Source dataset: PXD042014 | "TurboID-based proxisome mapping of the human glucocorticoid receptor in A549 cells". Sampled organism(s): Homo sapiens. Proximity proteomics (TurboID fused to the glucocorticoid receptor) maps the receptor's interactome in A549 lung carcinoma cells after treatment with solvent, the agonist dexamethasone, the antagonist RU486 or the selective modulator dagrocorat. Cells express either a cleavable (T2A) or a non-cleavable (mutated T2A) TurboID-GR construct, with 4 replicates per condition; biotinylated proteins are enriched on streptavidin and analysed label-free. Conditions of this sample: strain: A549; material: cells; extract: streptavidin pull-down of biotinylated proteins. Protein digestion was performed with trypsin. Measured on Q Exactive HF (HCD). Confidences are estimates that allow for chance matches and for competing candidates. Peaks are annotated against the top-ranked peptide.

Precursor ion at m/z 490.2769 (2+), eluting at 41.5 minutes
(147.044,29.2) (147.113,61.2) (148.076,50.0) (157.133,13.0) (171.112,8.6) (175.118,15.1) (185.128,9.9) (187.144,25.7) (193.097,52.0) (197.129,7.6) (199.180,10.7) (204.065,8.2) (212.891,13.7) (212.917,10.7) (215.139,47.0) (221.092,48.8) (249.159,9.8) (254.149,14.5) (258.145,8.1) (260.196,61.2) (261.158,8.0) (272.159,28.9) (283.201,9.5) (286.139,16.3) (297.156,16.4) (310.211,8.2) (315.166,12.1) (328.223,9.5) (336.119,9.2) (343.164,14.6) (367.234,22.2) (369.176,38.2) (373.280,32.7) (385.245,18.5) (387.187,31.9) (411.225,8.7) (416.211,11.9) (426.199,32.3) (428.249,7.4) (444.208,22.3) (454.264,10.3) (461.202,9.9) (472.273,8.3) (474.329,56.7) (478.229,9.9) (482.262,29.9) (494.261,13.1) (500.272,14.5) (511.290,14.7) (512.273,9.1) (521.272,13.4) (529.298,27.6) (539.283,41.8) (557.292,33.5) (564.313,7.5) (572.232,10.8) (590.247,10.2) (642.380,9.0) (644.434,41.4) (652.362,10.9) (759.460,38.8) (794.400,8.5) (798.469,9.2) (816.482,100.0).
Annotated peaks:
- 147.11: y1
- 258.15: b2
- 369.18: b3-18
- 387.19: b3
- 472.27: a4
- 482.26: b4-18
- 500.27: b4
- 529.30: a5
- 539.28: b5-18
- 557.29: b5
- 652.36: b6-18
Best candidate: EKELGIYK
Estimated confidence: 0.45
Could also be: EKELGLYK 0.45
Precursor neutral mass: 978.539 Da